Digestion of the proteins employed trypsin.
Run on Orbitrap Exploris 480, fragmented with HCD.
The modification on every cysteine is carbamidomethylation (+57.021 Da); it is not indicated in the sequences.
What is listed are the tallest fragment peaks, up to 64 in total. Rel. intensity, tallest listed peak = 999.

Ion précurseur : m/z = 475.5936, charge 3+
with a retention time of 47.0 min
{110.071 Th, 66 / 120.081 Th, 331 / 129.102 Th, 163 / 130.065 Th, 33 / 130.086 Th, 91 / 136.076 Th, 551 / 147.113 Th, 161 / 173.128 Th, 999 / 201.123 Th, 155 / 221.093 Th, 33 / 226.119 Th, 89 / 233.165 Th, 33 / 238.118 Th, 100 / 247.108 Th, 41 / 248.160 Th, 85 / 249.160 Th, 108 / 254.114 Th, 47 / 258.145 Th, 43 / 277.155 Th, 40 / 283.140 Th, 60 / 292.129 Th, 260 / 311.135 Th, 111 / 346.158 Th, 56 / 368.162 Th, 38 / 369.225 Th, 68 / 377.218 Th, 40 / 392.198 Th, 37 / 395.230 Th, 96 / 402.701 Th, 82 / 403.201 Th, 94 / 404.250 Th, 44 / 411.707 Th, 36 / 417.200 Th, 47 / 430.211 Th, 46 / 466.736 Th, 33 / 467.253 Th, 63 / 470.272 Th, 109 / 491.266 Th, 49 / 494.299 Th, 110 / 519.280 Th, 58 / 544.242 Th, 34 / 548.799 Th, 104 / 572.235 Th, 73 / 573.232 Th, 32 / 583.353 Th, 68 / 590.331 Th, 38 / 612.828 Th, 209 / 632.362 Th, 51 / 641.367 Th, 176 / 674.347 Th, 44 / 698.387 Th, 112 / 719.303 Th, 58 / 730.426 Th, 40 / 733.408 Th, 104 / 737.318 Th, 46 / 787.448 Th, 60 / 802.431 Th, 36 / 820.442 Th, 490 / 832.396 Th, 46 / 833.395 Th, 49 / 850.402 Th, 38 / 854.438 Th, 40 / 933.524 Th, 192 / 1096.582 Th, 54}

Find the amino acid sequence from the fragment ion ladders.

The precursor is at m/z 475.5936, its charge is 3+, and its neutral mass is 1423.759 Da.

y-ion ladder, read starting at the C-terminus, from H2O plus a proton (19.018):
y1 147.113: +128.095 = K
y3 404.250: +257.137 = possibly E + K, or R + T
y4 519.280: +115.030 = D
y5 632.362: +113.082 = L/I
y6 733.408: +101.046 = T
y7 820.442: +87.034 = S
y8 933.524: +113.082 = L/I
y9 1096.582: +163.058 = Y
From: last y ion; to: whole peptide (MH+); difference: 328.18 = a stretch of undetermined residues

b ladder, starting at 1.007 for a proton, read from the N-terminus:
b2 201.123: +200.116 = possibly L/I + S, or T + V
b3 258.145: +57.022 = G

Across the two ladders, b 258.145 to the complement of y 1096.582: 71.05 = A

These steps get as far as <200.116>GAYLSTLD<257.137>K, leaving the gaps open. Leu and Ile weigh the same, so both are written L.

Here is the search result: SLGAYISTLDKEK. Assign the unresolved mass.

200.116: SL, 200.116 by calculation
257.137: KE, 257.138 by calculation
Total: 1423.756 Da calculated, 1423.759 Da from the precursor.

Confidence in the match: 99%
Identified fragments: y1+ = 147.113, y3+ = 404.250, y4+ = 519.280, y5+ = 632.362, y6+ = 733.408, y7+ = 820.442, y8+ = 933.524, y9+ = 1096.582, y9++ = 548.799, y11++ = 612.828, b2+ = 201.123, b3+ = 258.145, y1-H2O+ = 129.102, y1-NH3+ = 130.086, y7-H2O+ = 802.431, b7-H2O+ = 674.347, a2+ = 173.128, internal YI-CO = 249.160, internal YI = 277.155, internal GAY = 292.129, internal STLD = 417.200, Imm-Y = 136.076